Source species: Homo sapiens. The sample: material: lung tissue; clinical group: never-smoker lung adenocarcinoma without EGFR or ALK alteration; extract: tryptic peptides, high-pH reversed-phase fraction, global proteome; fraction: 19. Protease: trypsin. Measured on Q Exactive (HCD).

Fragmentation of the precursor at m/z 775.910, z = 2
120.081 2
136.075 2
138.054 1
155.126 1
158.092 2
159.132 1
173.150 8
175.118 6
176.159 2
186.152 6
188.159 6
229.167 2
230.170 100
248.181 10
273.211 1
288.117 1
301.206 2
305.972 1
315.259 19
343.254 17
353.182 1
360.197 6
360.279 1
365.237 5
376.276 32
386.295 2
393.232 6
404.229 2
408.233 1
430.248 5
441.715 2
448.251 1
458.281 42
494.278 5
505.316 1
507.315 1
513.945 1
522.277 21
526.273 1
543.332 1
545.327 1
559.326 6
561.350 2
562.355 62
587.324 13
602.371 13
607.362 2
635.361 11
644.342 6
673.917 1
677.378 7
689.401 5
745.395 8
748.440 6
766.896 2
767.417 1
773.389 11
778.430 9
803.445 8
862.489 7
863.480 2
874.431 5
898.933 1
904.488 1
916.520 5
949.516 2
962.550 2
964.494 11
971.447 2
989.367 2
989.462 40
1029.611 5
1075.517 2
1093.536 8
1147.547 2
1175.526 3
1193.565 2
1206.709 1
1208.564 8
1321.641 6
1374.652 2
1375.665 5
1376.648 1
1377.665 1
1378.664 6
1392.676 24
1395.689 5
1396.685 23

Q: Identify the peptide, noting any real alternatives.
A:
* [TMT6plex]-IDEGETDWK[TMT6plex], near certain

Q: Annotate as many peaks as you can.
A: 376.276 y1 | 562.355 y2 | 677.378 y3 | 778.430 y4 | 964.494 y6 | 1093.536 y7 | 1208.564 y8 | 343.254 b1 | 458.281 b2 | 587.324 b3 | 644.342 b4 | 773.389 b5 | 874.431 b6 | 989.462 b7 | 545.327 y2-NH3 | 1075.517 y7-H2O | 971.447 b7-H2O | 315.259 a1 | 559.326 a3 | 745.395 a5 | 766.896 precursor-H2O++ | 288.117 int(GET) | 230.170 whole tag

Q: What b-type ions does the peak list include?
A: b1, b2, b3, b4, b5, b6 and b7.